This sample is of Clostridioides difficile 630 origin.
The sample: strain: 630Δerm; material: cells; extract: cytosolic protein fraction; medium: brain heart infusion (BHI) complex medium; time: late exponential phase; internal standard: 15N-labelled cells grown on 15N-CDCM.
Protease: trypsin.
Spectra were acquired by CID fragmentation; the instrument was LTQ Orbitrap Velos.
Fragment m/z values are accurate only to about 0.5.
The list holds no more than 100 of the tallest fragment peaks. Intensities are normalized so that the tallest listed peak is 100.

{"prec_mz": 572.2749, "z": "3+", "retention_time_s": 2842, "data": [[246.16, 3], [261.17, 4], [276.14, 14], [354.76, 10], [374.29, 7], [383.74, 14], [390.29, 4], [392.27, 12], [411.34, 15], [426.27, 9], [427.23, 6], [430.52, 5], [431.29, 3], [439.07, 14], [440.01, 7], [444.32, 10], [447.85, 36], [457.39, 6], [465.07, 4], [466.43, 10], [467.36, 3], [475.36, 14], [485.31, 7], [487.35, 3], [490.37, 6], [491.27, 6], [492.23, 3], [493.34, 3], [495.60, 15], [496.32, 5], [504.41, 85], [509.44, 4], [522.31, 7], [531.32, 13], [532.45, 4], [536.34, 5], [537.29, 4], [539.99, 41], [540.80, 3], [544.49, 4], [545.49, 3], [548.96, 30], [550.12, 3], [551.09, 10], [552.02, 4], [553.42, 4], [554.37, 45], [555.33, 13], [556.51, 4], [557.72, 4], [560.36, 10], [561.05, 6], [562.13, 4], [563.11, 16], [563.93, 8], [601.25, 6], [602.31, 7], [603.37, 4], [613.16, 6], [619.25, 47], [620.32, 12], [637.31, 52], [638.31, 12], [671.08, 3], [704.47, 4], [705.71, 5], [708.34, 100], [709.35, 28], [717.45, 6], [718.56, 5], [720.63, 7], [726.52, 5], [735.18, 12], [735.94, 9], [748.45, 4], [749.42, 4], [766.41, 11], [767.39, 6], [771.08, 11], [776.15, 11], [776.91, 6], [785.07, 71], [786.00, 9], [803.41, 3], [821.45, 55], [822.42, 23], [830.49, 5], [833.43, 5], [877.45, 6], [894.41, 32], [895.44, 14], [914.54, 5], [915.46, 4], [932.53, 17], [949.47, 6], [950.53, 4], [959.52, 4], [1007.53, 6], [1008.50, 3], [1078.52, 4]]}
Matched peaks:
  246.16 y2
  522.31 y4
  637.31 y5
  708.34 y6
  354.76 y6^2
  821.45 y7
  411.34 y7^2
  949.47 y8
  475.36 y8^2
  548.96 y9^2
  276.14 b2
  619.25 b5
  766.41 b6
  383.74 b6^2
  894.41 b7
  447.85 b7^2
  1007.53 b8
  504.41 b8^2
  1078.52 b9
  539.99 b9^2
  735.18 b12^2
  785.07 b13^2
  466.43 y8-H2O^2
  601.25 b5-H2O
  602.31 b5-NH3
  620.32 b5 M+1
  638.31 y5 M+1
  709.35 y6 M+1
  767.39 b6 M+1
  822.42 y7 M+1
  895.44 b7 M+1
  950.53 y8 M+1
  1008.50 b8 M+1
Sequence: FQNTQFQLADM[Oxidation]EVK
ID confidence: confident, 99%
Modified residues: oxidation on M11
Chemical formula: C75H115N19O25S
Error: -0.2 ppm
From protein: Butyryl-CoA dehydrogenase (bcd2, Q18AQ1)
Location: 277-290
Taxon: Clostridioides difficile
Observed mass: 1713.803 Da